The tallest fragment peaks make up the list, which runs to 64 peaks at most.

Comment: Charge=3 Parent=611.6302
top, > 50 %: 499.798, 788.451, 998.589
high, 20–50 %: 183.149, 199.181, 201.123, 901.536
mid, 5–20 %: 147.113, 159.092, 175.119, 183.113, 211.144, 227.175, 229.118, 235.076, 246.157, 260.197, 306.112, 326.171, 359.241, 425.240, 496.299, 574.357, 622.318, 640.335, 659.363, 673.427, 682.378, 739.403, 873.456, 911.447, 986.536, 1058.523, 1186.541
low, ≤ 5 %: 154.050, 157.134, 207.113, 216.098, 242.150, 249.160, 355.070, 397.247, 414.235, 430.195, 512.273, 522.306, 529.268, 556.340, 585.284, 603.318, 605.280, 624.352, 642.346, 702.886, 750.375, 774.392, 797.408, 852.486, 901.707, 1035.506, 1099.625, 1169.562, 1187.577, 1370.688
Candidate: DLSM[Oxidation]ALQFNDWHIAR
Estimated probability: 99%
Molecular formula: C81H121N23O24S
Calculated monoisotopic mass: 1831.8676 Da
Matched intensity: 16%
Bond coverage: 10 of 14
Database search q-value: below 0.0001
Source protein: diphosphomevalonate decarboxylase (B9G79_10745, A0A1Z3N960)
Residues: 220-234
Species: Bdellovibrio bacteriovorus
Precursor neutral mass: 1831.869 Da
Ions assigned:
- 175.119: y1+
- 246.157: y2+
- 359.241: y3+
- 496.299: y4+
- 682.378: y5+
- 797.408: y6+
- 911.447: y7+
- 1058.523: y8+
- 1370.688: y11+
- 229.118: b2+
- 1169.562: y9-NH3+
- 585.284: y9-NH3++
- 750.375: y12-H2O++
- 201.123: a2+
- 159.092: imm. W

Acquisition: The sample: organism: Bdellovibrio bacteriovorus; material: cells; extract: whole cell extract; method: Q Exactive, HCD, 120 min gradient. For digestion, trypsin was used. MS/MS fragmentation: HCD.